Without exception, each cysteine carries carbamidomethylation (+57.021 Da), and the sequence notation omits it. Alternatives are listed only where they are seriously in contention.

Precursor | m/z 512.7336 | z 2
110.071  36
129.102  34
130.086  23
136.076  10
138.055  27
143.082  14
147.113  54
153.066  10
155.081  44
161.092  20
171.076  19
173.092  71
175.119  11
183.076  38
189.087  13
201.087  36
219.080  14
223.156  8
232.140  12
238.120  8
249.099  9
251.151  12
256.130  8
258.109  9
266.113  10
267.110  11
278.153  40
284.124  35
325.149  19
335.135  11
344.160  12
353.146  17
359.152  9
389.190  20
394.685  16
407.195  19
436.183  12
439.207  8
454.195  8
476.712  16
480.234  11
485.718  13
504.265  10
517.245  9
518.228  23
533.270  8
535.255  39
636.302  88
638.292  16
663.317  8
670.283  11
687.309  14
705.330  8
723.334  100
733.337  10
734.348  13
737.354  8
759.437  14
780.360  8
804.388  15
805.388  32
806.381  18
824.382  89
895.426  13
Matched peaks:
- 147.113: y1
- 278.153: y2
- 407.195: y3
- 535.255: y4
- 636.302: y5
- 723.334: y6
- 824.382: y7
- 895.426: y8
- 201.087: b2
- 129.102: y1-H2O
- 130.086: y1-NH3
- 389.190: y3-H2O
- 517.245: y4-H2O
- 518.228: y4-NH3
- 705.330: y6-H2O
- 439.207: y8-H2O²⁺
- 183.076: b2-H2O
- 284.124: b3-H2O
- 173.092: a2
- 161.092: internal TS-CO
- 171.076: internal TS-H2O
- 189.087: internal TS
- 258.109: internal QE
Suggested sequence: EATSTQEMK (confidence 99%)
Modified residues: none
Calculated monoisotopic mass: 1023.4543 Da
Mass error: -1.6 ppm
Explained intensity: 59%
Order taken from the database: none

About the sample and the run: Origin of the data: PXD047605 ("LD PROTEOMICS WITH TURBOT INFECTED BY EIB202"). Material from Scophthalmus maximus was analysed. Conditions of this sample: material: liver lipid droplets; time: 48 hours post-injection; treatment: PBS injection (control). The proteins were cleaved with trypsin. Fragmentation by HCD; spectra measured on Q Exactive HF.